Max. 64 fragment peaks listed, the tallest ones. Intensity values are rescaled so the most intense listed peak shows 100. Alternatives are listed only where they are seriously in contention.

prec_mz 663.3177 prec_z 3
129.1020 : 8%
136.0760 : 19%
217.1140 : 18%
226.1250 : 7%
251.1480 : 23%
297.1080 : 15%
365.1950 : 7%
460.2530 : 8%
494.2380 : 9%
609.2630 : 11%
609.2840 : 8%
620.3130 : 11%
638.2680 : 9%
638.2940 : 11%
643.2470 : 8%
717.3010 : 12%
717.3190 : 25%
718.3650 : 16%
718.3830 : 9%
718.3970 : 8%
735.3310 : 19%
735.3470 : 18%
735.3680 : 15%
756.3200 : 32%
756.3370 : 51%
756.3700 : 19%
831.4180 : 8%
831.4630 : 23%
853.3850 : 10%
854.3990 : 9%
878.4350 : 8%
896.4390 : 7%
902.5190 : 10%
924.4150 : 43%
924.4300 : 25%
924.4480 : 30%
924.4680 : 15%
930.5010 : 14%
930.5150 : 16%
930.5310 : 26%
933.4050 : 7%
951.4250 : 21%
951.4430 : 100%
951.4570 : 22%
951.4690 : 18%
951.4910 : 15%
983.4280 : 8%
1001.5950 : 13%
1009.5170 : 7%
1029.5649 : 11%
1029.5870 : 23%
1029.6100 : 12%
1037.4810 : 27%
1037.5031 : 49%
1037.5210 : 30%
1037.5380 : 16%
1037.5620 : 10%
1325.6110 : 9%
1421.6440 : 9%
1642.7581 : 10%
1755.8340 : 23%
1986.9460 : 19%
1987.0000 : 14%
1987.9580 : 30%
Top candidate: IHNEDFPALPGSSYKDPT, secure
Modified residues: none
Chemical formula: C89H130N22O30
Precursor mass error: -0.5 ppm
Matched intensity: 31%
Backbone bonds with an ion: 10 of 17
Protein: CCR4-NOT transcription complex subunit 2 (CNOT2, Q9NZN8)
Organism: Homo sapiens
Neutral mass: 1986.931 Da
Residues the ladder does not order: I1-H2, G11-D16, P17-T18
Peak annotations:
- imm Y, 136.0760
- y2, 217.1140
- b2, 251.1480
- b3, 365.1950
- b4, 494.2380
- b5, 609.2630
- b6, 756.3370
- b7, 853.3850
- y8, 854.3990
- b8, 924.4150
- y9, 951.4430
- a9, 1009.5170
- b9, 1037.5031

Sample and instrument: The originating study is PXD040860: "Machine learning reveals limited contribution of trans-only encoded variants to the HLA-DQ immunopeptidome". Sample species: Homo sapiens. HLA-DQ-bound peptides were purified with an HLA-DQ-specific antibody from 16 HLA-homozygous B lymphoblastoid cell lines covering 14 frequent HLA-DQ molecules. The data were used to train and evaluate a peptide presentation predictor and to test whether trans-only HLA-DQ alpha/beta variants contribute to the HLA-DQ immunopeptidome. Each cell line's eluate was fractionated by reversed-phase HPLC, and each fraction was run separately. Conditions of this sample: run type: fraction series; strain: IHW09090; material: HLA-homozygous B lymphoblastoid cells; medium: RPMI with 15% fetal bovine serum and sodium pyruvate; extract: HLA-DQ-bound peptides (SPVL3 antibody affinity eluate); fraction: RP-HPLC fraction 20. Peptides analyzed as is, no protease digest. The mass spectrometer used for acquisition was TripleTOF 5600.